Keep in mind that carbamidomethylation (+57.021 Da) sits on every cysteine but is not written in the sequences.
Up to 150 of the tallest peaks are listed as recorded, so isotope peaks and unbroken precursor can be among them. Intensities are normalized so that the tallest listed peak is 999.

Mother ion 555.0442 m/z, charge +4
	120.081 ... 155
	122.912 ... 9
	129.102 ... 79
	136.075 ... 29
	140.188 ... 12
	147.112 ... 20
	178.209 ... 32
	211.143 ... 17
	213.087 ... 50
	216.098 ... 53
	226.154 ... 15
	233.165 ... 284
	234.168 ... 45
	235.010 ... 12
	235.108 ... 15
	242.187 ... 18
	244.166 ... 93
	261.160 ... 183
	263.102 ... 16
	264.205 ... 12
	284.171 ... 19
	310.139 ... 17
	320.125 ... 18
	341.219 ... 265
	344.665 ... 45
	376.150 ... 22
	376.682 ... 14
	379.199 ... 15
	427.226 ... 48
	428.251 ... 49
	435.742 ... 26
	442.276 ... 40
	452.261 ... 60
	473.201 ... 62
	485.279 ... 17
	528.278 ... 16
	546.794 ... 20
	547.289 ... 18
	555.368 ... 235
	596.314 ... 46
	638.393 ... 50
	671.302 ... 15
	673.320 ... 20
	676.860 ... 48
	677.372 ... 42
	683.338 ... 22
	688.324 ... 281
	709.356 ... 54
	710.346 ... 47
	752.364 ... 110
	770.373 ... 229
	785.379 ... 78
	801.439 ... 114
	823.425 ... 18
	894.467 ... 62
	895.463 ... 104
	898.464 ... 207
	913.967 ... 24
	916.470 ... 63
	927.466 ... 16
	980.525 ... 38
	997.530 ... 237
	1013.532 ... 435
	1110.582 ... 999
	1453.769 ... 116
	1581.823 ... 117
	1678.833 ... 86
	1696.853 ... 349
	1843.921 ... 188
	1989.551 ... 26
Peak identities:
m/z 147.112: y1
m/z 284.171: y2
m/z 452.261: y4
m/z 596.314: y6
m/z 895.463: y9
m/z 676.860: y13²⁺
m/z 1453.769: y14
m/z 1581.823: y16
m/z 1696.853: y17
m/z 1843.921: y18
m/z 261.160: b2
m/z 129.102: y1-H2O
m/z 1678.833: y17-H2O
m/z 233.165: a2
m/z 320.125: int(FDG)
m/z 428.251: int(ELKG)
m/z 120.081: imm. F
m/z 234.168: a2 isotope
What it could be: {"IFLFDGATSELKGEIGSPAHK": 0.99}
Modifications: none; Theoretical neutral mass: 2216.1477 Da; Intensity explained: 31%; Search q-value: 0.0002; Observed mass: 2216.148 Da

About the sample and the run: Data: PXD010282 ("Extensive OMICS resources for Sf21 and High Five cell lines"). Organisms in this study: Spodoptera frugiperda and Trichoplusia ni. Cleaved with trypsin. Fragment m/z values are singly charged equivalents where a charge could be assigned, and as recorded otherwise.